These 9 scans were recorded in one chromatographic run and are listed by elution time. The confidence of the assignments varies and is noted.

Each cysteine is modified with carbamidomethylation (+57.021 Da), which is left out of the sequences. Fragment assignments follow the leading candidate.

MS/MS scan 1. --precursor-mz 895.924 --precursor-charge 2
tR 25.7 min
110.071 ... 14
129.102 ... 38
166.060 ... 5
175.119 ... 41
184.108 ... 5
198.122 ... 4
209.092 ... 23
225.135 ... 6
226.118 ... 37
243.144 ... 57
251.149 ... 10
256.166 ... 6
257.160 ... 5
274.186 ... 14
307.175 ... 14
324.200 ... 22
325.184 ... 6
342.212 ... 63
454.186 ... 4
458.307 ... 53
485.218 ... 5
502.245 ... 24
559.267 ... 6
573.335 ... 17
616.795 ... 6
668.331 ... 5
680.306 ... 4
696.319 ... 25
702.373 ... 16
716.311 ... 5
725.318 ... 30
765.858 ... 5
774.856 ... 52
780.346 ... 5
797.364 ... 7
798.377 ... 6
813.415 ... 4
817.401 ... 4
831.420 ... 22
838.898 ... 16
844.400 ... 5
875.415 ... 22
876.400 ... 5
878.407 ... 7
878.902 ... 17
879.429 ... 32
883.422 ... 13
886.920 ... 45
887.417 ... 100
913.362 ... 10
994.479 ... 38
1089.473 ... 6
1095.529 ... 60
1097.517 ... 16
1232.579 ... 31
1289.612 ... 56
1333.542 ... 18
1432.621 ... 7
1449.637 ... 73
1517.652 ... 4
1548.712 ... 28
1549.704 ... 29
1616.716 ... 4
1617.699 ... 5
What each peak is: 175.119 (y1 +R) | 274.186 (y2 +V) | 458.307 (y4 +AI) | 573.335 (y5 +D) | 702.373 (y6 +E) | 831.420 (y7 +E) | 994.479 (y8 +Y) | 1095.529 (y9 +T) | 1232.579 (y10 +H) | 616.795 (y10(2+)) | 1289.612 (y11 +G) | 1449.637 (y12 +C) | 725.318 (y12(2+)) | 1548.712 (y13 +V) | 774.856 (y13(2+)) | 838.898 (y14(2+) +K) | 243.144 (b2 +NK) | 342.212 (b3 +V) | 502.245 (b4 +C) | 559.267 (b5 +G) | 696.319 (b6 +H) | 797.364 (b7 +T) | 1089.473 (b9 +YE) | 1333.542 (b11 +ED) | 1517.652 (b13 +AI) | 1616.716 (b14 +V) | 257.160 (y2-NH3) | 813.415 (y7-H2O) | 1432.621 (y12-NH3) | 716.311 (y12-H2O(2+)) | 765.858 (y13-H2O(2+)) | 225.135 (b2-H2O) | 226.118 (b2-NH3) | 324.200 (b3-H2O) | 325.184 (b3-NH3) | 485.218 (b4-NH3) | 780.346 (b7-NH3) | 668.331 (a6) | 886.920 (prec-H2O(2+)) | 887.417 (prec-NH3(2+)) | 454.186 (internal VCGH) | 110.071 (imm. H) | 1549.704 (y13 M+1)
Peptide candidates:
1) NKVCGHTYEEDAIVR (almost certain, 99%)
Protein match: E3 SUMO-protein ligase NSE2 (NSMCE2, Q96MF7)
Residues: 182-196
Protein's organism: Homo sapiens

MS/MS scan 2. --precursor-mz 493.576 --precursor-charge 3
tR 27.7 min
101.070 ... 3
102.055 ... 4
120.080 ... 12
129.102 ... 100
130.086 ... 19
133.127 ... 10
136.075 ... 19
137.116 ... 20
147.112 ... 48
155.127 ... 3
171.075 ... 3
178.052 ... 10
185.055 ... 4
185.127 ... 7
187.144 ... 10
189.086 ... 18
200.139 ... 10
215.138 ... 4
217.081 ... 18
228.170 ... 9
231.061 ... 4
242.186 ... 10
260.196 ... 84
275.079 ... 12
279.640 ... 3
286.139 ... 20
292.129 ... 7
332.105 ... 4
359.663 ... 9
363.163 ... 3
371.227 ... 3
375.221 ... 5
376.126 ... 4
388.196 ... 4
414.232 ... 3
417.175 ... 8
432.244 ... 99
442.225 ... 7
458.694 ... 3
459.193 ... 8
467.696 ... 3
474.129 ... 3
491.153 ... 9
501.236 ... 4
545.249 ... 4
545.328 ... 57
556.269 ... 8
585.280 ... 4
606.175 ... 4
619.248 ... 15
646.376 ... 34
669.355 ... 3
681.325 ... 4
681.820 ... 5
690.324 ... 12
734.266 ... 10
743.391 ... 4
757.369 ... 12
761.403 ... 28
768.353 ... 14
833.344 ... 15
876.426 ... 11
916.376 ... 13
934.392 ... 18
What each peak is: 147.112 (y1 +K) | 260.196 (y2 +L) | 375.221 (y3 +D) | 432.244 (y4 +G) | 545.328 (y5 +I) | 646.376 (y6 +T) | 761.403 (y7 +D) | 876.426 (y8 +D) | 690.324 (y12(2+)) | 228.170 (b2 +VK) | 388.196 (b3 +C) | 359.663 (b6(2+) +NTD) | 833.344 (b7 +D) | 417.175 (b7(2+)) | 934.392 (b8 +T) | 467.696 (b8(2+)) | 129.102 (y1-H2O) | 130.086 (y1-NH3) | 242.186 (y2-H2O) | 414.232 (y4-H2O) | 743.391 (y7-H2O) | 681.325 (y12-H2O(2+)) | 681.820 (y12-NH3(2+)) | 585.280 (b5-H2O) | 916.376 (b8-H2O) | 458.694 (b8-H2O(2+)) | 187.144 (internal TI-CO) | 189.086 (internal TD-CO) | 215.138 (internal TI) | 217.081 (internal TD) | 231.061 (internal DD) | 275.079 (internal CN) | 286.139 (internal IGD) | 332.105 (internal TDD) | 376.126 (internal CNT) | 491.153 (internal CNTD)
Peptide candidates:
1) VKCNTDDTIGDLK (almost certain, 99%)
Protein match: Ubiquitin-like protein 5 (UBL5, Q9BZL1)
Residues: 16-28
Protein's organism: Homo sapiens

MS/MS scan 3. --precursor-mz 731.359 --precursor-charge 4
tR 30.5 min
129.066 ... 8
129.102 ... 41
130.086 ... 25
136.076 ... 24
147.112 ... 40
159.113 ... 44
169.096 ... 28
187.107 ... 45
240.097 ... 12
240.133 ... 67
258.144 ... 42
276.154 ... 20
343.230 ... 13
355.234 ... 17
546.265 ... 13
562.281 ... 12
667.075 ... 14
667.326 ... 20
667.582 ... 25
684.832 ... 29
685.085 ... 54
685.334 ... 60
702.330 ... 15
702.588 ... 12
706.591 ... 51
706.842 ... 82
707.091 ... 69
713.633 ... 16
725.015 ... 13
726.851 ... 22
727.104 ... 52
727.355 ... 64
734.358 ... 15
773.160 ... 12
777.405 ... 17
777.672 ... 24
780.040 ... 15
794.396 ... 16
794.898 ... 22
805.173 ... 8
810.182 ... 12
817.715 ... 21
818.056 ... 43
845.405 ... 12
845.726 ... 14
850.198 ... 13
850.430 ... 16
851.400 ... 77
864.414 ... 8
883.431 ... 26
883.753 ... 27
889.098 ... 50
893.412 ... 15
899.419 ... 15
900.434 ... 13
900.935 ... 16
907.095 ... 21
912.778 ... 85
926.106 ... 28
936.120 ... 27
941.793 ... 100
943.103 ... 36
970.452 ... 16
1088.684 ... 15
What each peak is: 147.112 (y1 +K) | 276.154 (y2 +E) | 794.396 (y13(2+)) | 900.434 (y15(2+) +PD) | 817.715 (y20(3+)) | 851.400 (y21(3+) +T) | 889.098 (y22(3+) +L) | 667.075 (y22(4+)) | 912.778 (y23(3+) +A) | 684.832 (y23(4+)) | 941.793 (y24(3+) +S) | 706.591 (y24(4+)) | 187.107 (b2 +VS) | 258.144 (b3 +A) | 562.281 (b10(2+)) | 845.405 (b22(3+)) | 926.106 (b24(3+) +LE) | 129.102 (y1-H2O) | 130.086 (y1-NH3) | 169.096 (b2-H2O) | 240.133 (b3-H2O) | 159.113 (a2) | 726.851 (prec-H2O(4+)) | 727.104 (prec-NH3(4+)) | 667.326 (y22(4+) M+1) | 667.582 (y22(4+) M+2) | 685.085 (y23(4+) M+1) | 685.334 (y23(4+) M+2) | 706.842 (y24(4+) M+1) | 707.091 (y24(4+) M+2) | 727.355 (prec-NH3(4+) M+1) | 794.898 (y13(2+) M+1) | 818.056 (y20(3+) M+1) | 900.935 (y15(2+) M+1)
Peptide candidates:
1) VSALTNHDREPDNGKEEQERDLLEK (highly likely, 90%)
Protein match: Fibrosin-1-like protein (FBRSL1, Q9HCM7)
Residues: 758-782
Protein's organism: Homo sapiens

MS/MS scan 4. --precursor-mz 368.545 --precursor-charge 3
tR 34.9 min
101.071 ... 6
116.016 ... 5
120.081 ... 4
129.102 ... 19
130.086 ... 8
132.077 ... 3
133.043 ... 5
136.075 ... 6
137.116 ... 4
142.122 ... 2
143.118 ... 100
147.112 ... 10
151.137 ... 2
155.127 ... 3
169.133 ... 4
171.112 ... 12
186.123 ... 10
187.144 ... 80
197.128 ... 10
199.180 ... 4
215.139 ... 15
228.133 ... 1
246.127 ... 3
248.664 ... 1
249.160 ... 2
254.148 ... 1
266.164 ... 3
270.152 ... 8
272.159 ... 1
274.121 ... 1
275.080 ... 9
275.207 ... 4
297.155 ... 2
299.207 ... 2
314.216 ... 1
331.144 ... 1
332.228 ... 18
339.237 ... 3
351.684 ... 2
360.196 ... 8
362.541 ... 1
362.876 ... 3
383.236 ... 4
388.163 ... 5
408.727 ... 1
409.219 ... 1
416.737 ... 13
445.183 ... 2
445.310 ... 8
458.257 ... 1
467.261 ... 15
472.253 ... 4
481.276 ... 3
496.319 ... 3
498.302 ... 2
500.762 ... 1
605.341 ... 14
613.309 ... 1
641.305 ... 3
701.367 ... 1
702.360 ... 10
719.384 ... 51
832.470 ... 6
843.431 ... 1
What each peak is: 147.112 (y1 +K) | 275.207 (y2 +K) | 332.228 (y3 +G) | 445.310 (y4 +L) | 605.341 (y5 +C) | 719.384 (y6 +N) | 360.196 (y6(2+)) | 832.470 (y7 +L) | 416.737 (y7(2+)) | 467.261 (y8(2+) +T) | 171.112 (b2 +GL) | 272.159 (b3 +T) | 129.102 (y1-H2O) | 130.086 (y1-NH3) | 314.216 (y3-H2O) | 702.360 (y6-NH3) | 351.684 (y6-NH3(2+)) | 458.257 (y8-H2O(2+)) | 254.148 (b3-H2O) | 481.276 (b5-H2O) | 641.305 (b6-H2O) | 143.118 (a2) | 362.541 (prec-H2O(3+)) | 186.123 (internal GK) | 187.144 (internal LT-CO) | 197.128 (internal LT-H2O) | 215.139 (internal LT) | 228.133 (internal LN) | 246.127 (internal CL-CO) | 274.121 (internal CL) | 275.080 (internal NC) | 299.207 (internal LGK) | 331.144 (internal CLG) | 388.163 (internal LNC) | 445.183 (internal NCLG) | 133.043 (imm. C(cam))
Peptide candidates:
1) GLTLNCLGKK (almost certain, 99%)

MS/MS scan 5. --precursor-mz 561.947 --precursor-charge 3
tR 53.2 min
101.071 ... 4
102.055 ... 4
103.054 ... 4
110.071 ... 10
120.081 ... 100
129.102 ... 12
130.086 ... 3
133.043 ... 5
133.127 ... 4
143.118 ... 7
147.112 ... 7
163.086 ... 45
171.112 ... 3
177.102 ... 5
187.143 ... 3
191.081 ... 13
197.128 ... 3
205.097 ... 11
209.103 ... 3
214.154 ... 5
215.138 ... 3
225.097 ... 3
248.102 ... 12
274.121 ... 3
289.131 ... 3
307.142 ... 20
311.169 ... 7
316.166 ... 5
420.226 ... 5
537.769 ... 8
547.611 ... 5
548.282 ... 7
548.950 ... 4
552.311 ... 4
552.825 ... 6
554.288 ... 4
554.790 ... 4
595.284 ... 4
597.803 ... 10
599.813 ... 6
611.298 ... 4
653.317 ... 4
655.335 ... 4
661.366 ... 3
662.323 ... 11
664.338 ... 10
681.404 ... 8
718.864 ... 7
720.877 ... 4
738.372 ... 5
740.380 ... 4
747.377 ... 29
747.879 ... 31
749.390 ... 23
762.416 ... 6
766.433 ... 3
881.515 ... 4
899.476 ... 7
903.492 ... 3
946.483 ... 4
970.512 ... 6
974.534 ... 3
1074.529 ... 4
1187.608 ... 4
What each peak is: 147.112 (y1 +K) | 307.142 (y2 +C) | 420.226 (y3 +I) | 548.282 (y4 +Q) | 661.366 (y5 +I) | 762.416 (y6 +T) | 899.476 (y7 +H) | 970.512 (y8 +A) | 554.288 (y9(2+) +H) | 597.803 (y10(2+) +S) | 662.323 (y11(2+) +E) | 718.864 (y12(2+) +L) | 747.377 (y13(2+) +G) | 191.081 (b1 +(carb)-F) | 248.102 (b2 +G) | 129.102 (y1-H2O) | 130.086 (y1-NH3) | 289.131 (y2-H2O) | 653.317 (y11-H2O(2+)) | 738.372 (y13-H2O(2+)) | 163.086 (a1) | 143.118 (internal GL-CO) | 171.112 (internal GL) | 187.143 (internal TI-CO) | 197.128 (internal TI-H2O) | 209.103 (internal HA) | 215.138 (internal TI) | 225.097 (internal SH) | 274.121 (internal IC) | 101.071 (imm. Q) | 102.055 (imm. E) | 110.071 (imm. H) | 120.081 (imm. F) | 133.043 (imm. C(cam)) | 554.790 (y9(2+) M+1) | 747.879 (y13(2+) M+1)
Peptide candidates:
1) (carb)-FGLESHAHTIQICK (almost certain, 99%)
Protein match: ATP-binding cassette sub-family F member 1 (ABCF1, Q8NE71)
Residues: 729-742
Protein's organism: Homo sapiens

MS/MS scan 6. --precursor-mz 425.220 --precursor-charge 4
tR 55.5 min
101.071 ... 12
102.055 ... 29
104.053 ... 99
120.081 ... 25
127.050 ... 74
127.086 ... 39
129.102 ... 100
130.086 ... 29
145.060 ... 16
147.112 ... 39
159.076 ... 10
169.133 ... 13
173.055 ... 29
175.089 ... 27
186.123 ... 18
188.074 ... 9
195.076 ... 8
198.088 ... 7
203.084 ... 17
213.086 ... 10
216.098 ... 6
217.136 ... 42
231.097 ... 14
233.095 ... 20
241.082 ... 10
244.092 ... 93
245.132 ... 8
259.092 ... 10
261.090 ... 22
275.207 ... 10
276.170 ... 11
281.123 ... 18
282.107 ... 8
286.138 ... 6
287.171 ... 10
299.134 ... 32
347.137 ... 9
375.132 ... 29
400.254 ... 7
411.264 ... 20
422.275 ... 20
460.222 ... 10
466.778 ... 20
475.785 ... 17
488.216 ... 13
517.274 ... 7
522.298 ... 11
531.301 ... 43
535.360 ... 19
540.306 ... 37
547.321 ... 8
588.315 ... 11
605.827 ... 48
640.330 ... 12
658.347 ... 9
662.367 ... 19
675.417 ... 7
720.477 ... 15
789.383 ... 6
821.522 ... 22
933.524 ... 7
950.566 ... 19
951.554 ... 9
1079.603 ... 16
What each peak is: 147.112 (y1 +K) | 275.207 (y2 +K) | 422.275 (y3 +F) | 535.360 (y4 +I) | 720.477 (y6 +GK) | 821.522 (y7 +T) | 411.264 (y7(2+)) | 950.566 (y8 +E) | 475.785 (y8(2+)) | 1079.603 (y9 +E) | 540.306 (y9(2+)) | 605.827 (y10(2+) +M) | 662.367 (y11(2+) +I) | 173.055 (b2 +GD) | 244.092 (b3 +A) | 375.132 (b4 +M) | 488.216 (b5 +I) | 129.102 (y1-H2O) | 130.086 (y1-NH3) | 466.778 (y8-H2O(2+)) | 531.301 (y9-H2O(2+)) | 145.060 (a2) | 216.098 (a3) | 347.137 (a4) | 460.222 (a5) | 159.076 (internal TG) | 175.089 (internal AM-CO) | 186.123 (internal GK) | 203.084 (internal AM) | 213.086 (internal ET-H2O) | 217.136 (internal MI-CO) | 231.097 (internal ET) | 233.095 (internal ME-CO) | 241.082 (internal EE-H2O) | 245.132 (internal MI) | 259.092 (internal EE) | 261.090 (internal ME) | 276.170 (internal FK) | 287.171 (internal TGK) | 400.254 (internal TGKI) | 102.055 (imm. E) | 104.053 (imm. M) | 120.081 (imm. F)
Peptide candidates:
1) GDAMIMEETGKIFKK (almost certain, 99%)
Protein match: Proliferation-associated protein 2G4 (PA2G4, Q9UQ80)
Residues: 52-66
Protein's organism: Homo sapiens

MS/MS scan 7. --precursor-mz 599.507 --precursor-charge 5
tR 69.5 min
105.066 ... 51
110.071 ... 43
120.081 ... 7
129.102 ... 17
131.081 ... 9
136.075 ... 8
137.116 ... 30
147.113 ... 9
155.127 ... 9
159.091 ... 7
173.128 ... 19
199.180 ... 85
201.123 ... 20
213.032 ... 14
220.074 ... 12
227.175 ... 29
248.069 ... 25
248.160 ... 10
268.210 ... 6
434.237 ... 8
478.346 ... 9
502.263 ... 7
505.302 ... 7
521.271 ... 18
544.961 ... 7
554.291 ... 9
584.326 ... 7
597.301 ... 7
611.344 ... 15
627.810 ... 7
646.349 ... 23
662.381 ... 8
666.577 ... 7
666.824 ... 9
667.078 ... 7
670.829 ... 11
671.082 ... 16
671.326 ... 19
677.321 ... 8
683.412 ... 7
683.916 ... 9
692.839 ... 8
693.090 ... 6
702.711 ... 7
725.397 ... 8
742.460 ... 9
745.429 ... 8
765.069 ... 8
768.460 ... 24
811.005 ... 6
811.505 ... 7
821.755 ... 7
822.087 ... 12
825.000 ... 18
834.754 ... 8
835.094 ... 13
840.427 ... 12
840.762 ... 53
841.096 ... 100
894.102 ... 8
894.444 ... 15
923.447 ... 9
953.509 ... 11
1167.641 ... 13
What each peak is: 147.113 (y1 +K) | 248.160 (y2 +T) | 434.237 (y3 +W) | 597.301 (y4 +Y) | 725.397 (y5 +K) | 840.427 (y6 +D) | 953.509 (y7 +L) | 1167.641 (y9 +TL) | 584.326 (y9(2+)) | 702.711 (y17(3+)) | 821.755 (y20(3+) +GNW) | 840.762 (y21(3+) +G) | 894.102 (y22(3+) +C) | 227.175 (b2 +LL) | 129.102 (y1-H2O) | 199.180 (a2) | 110.071 (imm. H) | 136.075 (imm. Y) | 159.091 (imm. W) | 822.087 (y20(3+) M+1) | 841.096 (y21(3+) M+1) | 894.444 (y22(3+) M+1)
Peptide candidates:
1) LLSCGGNWYRPLNSHATLLDKYWTK (almost certain, 99%)
Protein match: Midasin (MDN1, Q9NU22)
Residues: 446-470
Protein's organism: Homo sapiens

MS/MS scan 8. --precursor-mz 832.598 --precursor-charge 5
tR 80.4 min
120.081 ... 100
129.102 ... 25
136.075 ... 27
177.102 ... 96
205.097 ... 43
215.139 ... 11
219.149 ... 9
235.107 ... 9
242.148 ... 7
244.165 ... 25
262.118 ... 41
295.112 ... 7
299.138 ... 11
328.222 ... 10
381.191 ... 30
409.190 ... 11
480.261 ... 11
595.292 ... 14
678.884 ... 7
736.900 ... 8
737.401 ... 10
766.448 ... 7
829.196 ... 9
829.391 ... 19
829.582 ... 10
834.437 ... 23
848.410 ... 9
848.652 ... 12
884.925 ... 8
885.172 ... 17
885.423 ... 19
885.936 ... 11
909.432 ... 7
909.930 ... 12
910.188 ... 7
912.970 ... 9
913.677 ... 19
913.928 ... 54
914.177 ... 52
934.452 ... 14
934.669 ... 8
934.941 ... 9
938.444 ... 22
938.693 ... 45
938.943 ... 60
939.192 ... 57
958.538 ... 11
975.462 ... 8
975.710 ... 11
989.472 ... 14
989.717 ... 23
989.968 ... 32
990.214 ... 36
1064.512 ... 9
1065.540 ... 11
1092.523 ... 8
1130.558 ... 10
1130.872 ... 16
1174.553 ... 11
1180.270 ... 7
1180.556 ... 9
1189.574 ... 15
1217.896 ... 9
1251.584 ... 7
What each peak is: 244.165 (y2 +PK) | 958.538 (y8) | 678.884 (y12(2+)) | 1092.523 (y30(3+)) | 1130.558 (y31(3+) +N) | 1217.896 (y33(3+) +DF) | 205.097 (b2 +GF) | 262.118 (b3 +G) | 409.190 (b4 +F) | 129.102 (y1-H2O) | 1064.512 (y19-H2O(2+)) | 177.102 (a2) | 381.191 (a4) | 829.196 (prec-NH3(5+)) | 120.081 (imm. F) | 829.391 (prec-NH3(5+) M+1)
Peptide candidates:
1) GFGFVDFNSEEDAKAAKEAMEDGEIDGNKVTLDWAKPK (about even, 60%)
2) something else (about even, 40%)

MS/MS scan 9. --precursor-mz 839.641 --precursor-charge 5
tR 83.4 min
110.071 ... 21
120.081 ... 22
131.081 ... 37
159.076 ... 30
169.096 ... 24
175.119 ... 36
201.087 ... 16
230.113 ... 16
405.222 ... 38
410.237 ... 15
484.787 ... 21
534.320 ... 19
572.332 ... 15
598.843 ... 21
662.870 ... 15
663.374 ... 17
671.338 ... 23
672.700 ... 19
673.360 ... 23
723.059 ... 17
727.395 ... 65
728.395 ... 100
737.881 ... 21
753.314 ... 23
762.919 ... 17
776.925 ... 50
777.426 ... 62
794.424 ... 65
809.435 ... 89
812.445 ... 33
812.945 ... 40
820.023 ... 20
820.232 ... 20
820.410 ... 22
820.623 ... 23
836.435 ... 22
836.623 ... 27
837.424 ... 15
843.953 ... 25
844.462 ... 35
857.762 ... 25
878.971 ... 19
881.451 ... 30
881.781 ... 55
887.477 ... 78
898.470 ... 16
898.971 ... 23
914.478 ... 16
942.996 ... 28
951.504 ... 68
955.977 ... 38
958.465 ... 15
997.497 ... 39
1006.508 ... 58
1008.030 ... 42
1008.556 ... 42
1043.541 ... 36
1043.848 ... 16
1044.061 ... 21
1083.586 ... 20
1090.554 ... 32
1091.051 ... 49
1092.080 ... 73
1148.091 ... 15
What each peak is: 175.119 (y1 +R) | 572.332 (y9(2+)) | 673.360 (y11(2+) +SD) | 737.881 (y12(2+) +E) | 794.424 (y13(2+) +L) | 843.953 (y14(2+) +V) | 887.477 (y15(2+) +S) | 951.504 (y16(2+) +Q) | 1092.080 (y19(2+) +PAL) | 728.395 (y19(3+)) | 857.762 (y23(3+)) | 881.451 (y24(3+) +A) | 914.478 (y25(3+) +V) | 405.222 (b4) | 484.787 (b9(2+)) | 534.320 (b10(2+) +V) | 598.843 (b11(2+) +E) | 662.870 (b12(2+) +Q) | 727.395 (b13(2+) +E) | 776.925 (b14(2+) +V) | 812.445 (b15(2+) +A) | 898.470 (b17(2+) +GD) | 955.977 (b18(2+) +D) | 1006.508 (b19(2+) +T) | 671.338 (b19(3+)) | 1090.554 (b21(2+) +PA) | 878.971 (y15-NH3(2+)) | 942.996 (y16-NH3(2+)) | 1083.586 (y19-NH3(2+)) | 997.497 (b19-H2O(2+)) | 169.096 (internal PA) | 410.237 (internal PALQ) | 110.071 (imm. H) | 663.374 (b12(2+) M+1) | 777.426 (b14(2+) M+1) | 812.945 (b15(2+) M+1) | 844.462 (y14(2+) M+1) | 881.781 (y24(3+) M+1) | 898.971 (b17(2+) M+1) | 1091.051 (b21(2+) M+1)
Peptide candidates:
1) VPAHISLLHVEQEVAGDDTPALQSVLESDSVREDLLRR (almost certain, 99%)
Protein match: ATP-binding cassette sub-family F member 3 (ABCF3, Q9NUQ8)
Residues: 230-267
Protein's organism: Homo sapiens

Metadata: The biological source of the sample is Homo sapiens. The proteins underwent trypsin digestion. These are HCD spectra.